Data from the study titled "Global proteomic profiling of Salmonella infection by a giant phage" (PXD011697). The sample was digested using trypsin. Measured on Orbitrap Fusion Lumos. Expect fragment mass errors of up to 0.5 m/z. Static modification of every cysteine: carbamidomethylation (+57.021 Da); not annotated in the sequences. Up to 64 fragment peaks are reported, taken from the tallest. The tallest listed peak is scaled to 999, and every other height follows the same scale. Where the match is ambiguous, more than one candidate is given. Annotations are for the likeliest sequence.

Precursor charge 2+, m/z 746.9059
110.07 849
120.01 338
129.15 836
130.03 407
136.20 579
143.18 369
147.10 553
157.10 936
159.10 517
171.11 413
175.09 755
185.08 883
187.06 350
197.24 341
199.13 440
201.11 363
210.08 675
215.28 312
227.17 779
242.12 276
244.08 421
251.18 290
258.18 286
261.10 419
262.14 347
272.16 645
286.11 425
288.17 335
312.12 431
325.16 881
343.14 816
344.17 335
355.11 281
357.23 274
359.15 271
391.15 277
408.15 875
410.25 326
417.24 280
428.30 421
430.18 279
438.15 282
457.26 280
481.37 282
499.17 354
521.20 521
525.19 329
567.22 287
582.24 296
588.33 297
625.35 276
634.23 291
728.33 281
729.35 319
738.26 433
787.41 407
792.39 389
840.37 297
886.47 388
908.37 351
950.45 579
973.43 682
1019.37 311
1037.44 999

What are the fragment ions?
y1 +K = 147.10; y2 +N = 261.10; y3 +M[+15.9949] = 408.15; y4 +I = 521.20; y5 +L = 634.23; y7 +GT = 792.39; y9 +GT = 950.45; y10 +S = 1037.44; b2 +AL = 185.08; b3 +T = 286.11; b4 +G = 343.14; y3-NH3 = 391.15; b4-H2O = 325.16; b7-H2O = 582.24; a2 = 157.10; a3 = 258.18; b5-H2O or y8-H2O^2 = 438.15

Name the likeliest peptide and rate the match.
ALTGISGTGTLIM[+15.9949]NK, probability 99%

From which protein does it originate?
Putative virion structural protein 18 (SPN3US_0152, G5DEP5), residues 121 to 135.

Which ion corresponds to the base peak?
Peak at m/z 1037.44, assigned y10: the last 10 residues (SGTGTLIMNK), charge 1+.